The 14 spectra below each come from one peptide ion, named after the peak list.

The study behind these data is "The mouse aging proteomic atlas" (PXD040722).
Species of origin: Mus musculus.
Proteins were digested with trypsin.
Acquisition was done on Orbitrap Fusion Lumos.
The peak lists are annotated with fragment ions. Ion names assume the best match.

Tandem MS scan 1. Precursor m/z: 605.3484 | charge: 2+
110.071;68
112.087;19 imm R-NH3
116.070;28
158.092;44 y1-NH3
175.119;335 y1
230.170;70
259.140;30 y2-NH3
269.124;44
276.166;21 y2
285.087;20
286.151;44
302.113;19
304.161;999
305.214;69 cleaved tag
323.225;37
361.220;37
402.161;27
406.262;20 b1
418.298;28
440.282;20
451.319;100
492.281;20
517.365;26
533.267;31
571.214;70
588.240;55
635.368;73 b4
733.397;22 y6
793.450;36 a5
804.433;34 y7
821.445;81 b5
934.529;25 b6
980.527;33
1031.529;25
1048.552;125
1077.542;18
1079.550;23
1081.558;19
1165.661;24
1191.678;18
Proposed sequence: (tmtpro)-TATGWLTR
Estimated confidence: confident, 99%
PTMs: a TMTpro tag on the N-terminus | Molecular formula: C48[13C]7H89N13[15N]2O15

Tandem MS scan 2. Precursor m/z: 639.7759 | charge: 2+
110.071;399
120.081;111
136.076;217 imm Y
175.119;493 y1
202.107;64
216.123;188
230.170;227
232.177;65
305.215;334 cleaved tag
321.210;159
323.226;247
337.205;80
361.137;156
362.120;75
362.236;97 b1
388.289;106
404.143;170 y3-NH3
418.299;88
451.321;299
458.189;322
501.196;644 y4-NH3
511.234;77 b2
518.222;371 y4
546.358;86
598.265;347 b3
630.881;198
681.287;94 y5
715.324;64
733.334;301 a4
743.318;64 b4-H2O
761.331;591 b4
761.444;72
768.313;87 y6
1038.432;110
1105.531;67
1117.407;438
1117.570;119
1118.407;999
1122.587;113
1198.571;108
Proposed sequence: [+304.2071]-GC[+45.9877]SYPPC[+45.9877]R
Estimated confidence: fairly confident, 90%

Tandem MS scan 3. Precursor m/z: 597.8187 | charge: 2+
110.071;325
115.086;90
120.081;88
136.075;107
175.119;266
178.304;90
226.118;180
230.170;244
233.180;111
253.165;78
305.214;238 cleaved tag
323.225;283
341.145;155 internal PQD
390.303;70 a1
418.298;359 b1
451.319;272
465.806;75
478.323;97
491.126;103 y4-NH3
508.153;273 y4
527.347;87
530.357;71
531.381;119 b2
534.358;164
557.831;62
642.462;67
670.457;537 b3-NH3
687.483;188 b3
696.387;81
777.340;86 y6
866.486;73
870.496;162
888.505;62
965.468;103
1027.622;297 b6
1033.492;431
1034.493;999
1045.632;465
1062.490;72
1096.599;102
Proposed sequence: [+304.2071]-LLRPQDC[+45.9877]
Estimated confidence: fairly confident, 90%

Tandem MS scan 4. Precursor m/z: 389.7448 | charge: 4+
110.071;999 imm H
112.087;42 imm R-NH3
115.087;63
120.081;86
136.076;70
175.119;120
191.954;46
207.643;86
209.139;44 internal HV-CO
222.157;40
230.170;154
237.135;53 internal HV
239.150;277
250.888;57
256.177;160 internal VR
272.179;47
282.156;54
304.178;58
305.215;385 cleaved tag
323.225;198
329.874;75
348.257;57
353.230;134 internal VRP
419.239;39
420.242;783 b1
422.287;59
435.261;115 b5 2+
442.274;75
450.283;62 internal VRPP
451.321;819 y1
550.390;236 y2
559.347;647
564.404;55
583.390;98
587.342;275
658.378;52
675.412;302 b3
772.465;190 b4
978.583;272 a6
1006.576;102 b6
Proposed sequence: (tmtpro)-DVRPPHVK(tmtpro)
Estimated confidence: confident, 99%
PTMs: a TMTpro tag on the N-terminus and a TMTpro tag on K8 | Molecular formula: C58[13C]14H120N16[15N]4O17

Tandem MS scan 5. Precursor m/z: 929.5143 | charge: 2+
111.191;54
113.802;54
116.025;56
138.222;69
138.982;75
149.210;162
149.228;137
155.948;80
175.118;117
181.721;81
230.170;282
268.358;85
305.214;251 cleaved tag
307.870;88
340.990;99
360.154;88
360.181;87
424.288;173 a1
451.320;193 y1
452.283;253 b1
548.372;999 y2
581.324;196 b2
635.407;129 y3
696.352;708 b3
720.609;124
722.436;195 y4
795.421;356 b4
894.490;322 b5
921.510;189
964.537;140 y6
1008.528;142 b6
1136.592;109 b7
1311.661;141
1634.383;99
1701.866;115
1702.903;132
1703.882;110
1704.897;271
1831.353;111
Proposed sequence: (tmtpro)-FEDVVNQSSPK(tmtpro)
Estimated confidence: confident, 99%
PTMs: a TMTpro tag on the N-terminus and a TMTpro tag on K11 | Molecular formula: C70[13C]14H134N16[15N]4O26

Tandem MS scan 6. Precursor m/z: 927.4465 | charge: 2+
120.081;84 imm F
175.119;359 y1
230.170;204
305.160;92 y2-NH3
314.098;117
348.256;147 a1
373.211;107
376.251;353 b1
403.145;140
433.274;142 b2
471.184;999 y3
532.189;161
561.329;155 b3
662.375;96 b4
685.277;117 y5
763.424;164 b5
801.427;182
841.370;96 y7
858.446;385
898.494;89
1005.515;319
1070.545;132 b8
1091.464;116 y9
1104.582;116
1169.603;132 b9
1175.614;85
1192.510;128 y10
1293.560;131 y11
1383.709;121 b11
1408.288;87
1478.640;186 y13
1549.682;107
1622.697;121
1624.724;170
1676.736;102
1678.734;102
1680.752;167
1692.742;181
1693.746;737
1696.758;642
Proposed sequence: [+304.2071]-AGQTTYSGVVDC[+45.9877]FR
Estimated confidence: fairly confident, 90%

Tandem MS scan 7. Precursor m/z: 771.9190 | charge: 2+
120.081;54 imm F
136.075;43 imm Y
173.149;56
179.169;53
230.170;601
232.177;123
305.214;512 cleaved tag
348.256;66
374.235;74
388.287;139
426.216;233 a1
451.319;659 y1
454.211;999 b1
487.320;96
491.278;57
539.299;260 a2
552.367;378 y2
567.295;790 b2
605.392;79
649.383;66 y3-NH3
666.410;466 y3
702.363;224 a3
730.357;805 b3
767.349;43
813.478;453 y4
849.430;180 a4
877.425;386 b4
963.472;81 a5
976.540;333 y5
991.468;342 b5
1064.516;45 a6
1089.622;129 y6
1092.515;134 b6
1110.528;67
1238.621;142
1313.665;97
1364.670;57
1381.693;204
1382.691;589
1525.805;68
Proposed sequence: [+304.2071]-C[+45.9877]IYFNTK[+304.2071]
Estimated confidence: fairly confident, 90%

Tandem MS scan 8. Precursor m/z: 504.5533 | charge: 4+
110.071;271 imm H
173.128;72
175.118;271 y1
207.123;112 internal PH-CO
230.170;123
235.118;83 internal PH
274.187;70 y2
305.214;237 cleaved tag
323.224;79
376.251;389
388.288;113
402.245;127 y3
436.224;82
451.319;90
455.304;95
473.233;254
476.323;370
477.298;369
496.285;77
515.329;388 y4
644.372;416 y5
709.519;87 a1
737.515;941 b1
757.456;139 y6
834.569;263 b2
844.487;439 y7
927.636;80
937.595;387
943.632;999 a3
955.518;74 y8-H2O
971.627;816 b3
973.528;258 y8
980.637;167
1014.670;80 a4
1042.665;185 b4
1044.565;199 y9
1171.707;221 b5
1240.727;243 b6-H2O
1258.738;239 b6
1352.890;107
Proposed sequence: (tmtpro)-K(tmtpro)PHAESLELQVR
Estimated confidence: confident, 99%
PTMs: a TMTpro tag on the N-terminus and a TMTpro tag on K1 | Molecular formula: C77[13C]14H153N21[15N]4O25

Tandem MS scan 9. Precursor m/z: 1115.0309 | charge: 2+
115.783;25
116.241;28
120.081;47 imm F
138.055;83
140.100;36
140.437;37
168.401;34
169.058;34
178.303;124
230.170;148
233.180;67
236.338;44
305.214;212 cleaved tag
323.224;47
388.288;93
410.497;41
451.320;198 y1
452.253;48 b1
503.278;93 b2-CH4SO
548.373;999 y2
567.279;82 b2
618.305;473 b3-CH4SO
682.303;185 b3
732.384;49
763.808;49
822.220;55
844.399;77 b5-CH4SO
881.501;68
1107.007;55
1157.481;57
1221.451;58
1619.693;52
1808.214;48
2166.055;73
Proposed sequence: [+304.2071]-M[+15.9949]DDPEC[+45.9877]YFNSLPK[+304.2071]
Estimated confidence: fairly confident, 90%

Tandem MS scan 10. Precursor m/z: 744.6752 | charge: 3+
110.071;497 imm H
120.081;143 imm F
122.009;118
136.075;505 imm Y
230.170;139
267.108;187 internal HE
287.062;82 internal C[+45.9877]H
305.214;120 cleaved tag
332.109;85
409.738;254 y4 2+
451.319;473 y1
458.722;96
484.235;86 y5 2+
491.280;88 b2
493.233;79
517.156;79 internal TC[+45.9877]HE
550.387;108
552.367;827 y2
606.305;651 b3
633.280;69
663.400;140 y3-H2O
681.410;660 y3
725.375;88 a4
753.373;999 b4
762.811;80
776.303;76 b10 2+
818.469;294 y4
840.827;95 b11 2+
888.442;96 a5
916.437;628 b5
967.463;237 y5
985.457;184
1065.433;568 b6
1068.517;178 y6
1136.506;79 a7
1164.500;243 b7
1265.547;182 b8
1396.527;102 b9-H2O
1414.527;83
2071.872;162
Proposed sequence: [+304.2071]-GEDFYC[+45.9877]VTC[+45.9877]HETK[+304.2071]
Estimated confidence: fairly confident, 90%

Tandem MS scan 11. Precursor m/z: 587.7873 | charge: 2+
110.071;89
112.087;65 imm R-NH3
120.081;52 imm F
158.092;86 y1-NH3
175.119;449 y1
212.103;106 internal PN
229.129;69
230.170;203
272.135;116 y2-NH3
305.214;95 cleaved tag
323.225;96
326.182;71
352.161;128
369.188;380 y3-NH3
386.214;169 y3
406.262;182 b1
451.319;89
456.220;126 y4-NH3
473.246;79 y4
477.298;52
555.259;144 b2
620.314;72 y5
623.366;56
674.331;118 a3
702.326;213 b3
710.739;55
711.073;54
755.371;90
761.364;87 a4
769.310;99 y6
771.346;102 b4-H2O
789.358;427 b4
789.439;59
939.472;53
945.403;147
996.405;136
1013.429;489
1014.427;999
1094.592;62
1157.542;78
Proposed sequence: [+304.2071]-TC[+45.9877]FSPNR
Estimated confidence: fairly confident, 90%

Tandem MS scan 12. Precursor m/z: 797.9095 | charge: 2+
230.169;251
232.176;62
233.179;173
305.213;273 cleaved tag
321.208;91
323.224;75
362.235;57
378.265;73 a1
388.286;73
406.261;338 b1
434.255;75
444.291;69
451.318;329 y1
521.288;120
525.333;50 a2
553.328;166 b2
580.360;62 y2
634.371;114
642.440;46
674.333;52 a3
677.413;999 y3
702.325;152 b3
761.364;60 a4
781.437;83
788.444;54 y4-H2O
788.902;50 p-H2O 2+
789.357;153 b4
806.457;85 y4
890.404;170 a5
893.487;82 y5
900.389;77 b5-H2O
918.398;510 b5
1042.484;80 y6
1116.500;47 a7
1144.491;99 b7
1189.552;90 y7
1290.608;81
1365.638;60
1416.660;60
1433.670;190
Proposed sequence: [+304.2071]-TFC[+45.9877]SEPEK[+304.2071]
Estimated confidence: fairly confident, 90%

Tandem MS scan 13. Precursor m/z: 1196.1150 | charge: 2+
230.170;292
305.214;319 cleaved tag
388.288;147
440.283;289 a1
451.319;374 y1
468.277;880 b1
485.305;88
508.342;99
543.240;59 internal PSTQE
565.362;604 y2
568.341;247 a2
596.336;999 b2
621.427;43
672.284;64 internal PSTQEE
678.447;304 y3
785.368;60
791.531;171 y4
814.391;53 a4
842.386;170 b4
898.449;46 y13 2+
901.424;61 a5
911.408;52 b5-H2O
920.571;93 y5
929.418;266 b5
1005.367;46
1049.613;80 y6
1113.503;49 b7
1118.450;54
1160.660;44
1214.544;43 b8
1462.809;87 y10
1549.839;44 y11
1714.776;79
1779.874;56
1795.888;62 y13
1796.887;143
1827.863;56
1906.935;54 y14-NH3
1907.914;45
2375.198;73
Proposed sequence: [+304.2071]-YQPC[+45.9877]SPSTQEELINK[+304.2071]
Estimated confidence: fairly confident, 90%

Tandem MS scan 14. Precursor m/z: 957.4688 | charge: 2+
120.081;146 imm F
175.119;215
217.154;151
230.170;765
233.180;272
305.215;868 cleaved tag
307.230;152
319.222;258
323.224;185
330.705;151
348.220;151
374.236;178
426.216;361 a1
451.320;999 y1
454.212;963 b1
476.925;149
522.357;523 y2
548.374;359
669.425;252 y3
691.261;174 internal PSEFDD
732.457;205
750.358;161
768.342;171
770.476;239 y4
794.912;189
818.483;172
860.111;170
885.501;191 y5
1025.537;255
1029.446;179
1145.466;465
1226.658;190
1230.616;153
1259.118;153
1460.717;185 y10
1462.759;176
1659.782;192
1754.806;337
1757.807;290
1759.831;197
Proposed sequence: [+304.2071]-C[+45.9877]PSEFDDTFAK[+304.2071]
Estimated confidence: fairly confident, 90%